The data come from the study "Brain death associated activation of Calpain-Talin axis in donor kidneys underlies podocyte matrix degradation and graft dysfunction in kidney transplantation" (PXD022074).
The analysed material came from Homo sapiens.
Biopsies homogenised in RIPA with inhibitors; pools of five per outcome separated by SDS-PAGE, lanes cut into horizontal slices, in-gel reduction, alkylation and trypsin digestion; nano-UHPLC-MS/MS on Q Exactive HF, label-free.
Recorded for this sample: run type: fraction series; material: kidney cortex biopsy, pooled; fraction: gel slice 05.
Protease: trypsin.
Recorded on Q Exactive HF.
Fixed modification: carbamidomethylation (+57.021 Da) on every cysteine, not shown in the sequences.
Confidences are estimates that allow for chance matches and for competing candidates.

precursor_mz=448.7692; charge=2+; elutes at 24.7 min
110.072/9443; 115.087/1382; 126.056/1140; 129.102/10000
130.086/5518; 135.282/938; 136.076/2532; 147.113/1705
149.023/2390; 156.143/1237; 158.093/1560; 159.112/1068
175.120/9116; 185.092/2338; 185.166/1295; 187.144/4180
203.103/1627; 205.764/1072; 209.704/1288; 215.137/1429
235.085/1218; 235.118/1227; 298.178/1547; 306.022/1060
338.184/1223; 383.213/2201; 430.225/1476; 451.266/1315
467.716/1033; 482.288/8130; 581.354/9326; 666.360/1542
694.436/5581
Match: TTIVVAHR
Conf.: confident
Modifications: none; Molecular formula: C39H69N13O11; Error: -0.1 ppm; Explained intensity: 52%; Bonds covered: 5 of 7; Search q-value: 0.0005; Precursor neutral mass: 895.524 Da
Matched peaks: y1 175.120 | y3 383.213 | y4 482.288 | y5 581.354 | y6 694.436 | b2 203.103 | y1-NH3 158.093 | b2-H2O 185.092 | b3-H2O 298.178 | H immonium 110.072